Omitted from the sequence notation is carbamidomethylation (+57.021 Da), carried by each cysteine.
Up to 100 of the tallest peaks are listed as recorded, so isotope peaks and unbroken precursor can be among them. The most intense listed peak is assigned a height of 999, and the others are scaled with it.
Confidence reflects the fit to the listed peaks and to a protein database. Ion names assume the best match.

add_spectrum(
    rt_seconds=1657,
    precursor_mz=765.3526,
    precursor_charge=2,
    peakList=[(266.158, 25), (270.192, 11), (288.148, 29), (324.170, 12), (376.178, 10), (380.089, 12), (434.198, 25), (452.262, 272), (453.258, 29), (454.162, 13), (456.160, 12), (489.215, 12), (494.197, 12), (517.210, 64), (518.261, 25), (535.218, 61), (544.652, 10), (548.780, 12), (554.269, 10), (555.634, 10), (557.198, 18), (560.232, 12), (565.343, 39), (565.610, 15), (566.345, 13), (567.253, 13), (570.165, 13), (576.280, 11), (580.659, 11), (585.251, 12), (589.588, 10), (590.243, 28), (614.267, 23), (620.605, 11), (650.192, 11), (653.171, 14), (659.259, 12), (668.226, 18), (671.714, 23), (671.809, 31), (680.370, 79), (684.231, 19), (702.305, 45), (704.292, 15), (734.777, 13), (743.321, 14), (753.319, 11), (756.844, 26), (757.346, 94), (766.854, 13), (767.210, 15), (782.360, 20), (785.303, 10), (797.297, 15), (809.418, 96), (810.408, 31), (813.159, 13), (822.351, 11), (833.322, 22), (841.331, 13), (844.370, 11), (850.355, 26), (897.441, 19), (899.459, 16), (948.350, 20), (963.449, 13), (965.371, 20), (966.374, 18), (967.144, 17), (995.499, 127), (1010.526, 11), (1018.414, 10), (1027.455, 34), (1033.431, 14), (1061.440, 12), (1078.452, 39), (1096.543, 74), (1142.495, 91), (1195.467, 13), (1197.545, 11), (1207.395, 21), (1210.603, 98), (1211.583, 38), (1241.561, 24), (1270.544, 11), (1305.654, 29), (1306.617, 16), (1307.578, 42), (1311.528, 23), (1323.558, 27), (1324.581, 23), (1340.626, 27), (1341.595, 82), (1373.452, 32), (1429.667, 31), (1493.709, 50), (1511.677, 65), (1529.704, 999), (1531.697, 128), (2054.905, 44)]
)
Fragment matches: 452.262 (y4); 565.343 (y5 +I); 680.370 (y6 +D); 809.418 (y7 +E); 995.499 (y8 +W); 1096.543 (y9 +T); 548.780 (y9²⁺); 1210.603 (y10 +N); 535.218 (b5); 850.355 (b7 +WE); 965.371 (b8 +D); 1078.452 (b9 +I); 517.210 (b5-H2O); 833.322 (b7-NH3); 948.350 (b8-NH3); 1061.440 (b9-NH3); 822.351 (a7); 756.844 (parent-NH3²⁺); 1529.704 (parent); 566.345 (y5 M+1); 966.374 (b8 M+1)
Proposed peptide: TSMNTWEDIPAHK (confidence 99%)
Modified residues: none
Elemental formula: C66H100N18O22S
Precursor error: -4.8 ppm
Explained intensity: 53%
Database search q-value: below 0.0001
Species: Flavobacterium johnsoniae

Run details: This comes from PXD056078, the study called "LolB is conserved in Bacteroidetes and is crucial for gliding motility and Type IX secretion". organism=Flavobacterium johnsoniae. Digestion was done with trypsin. These spectra were measured on timsTOF Pro.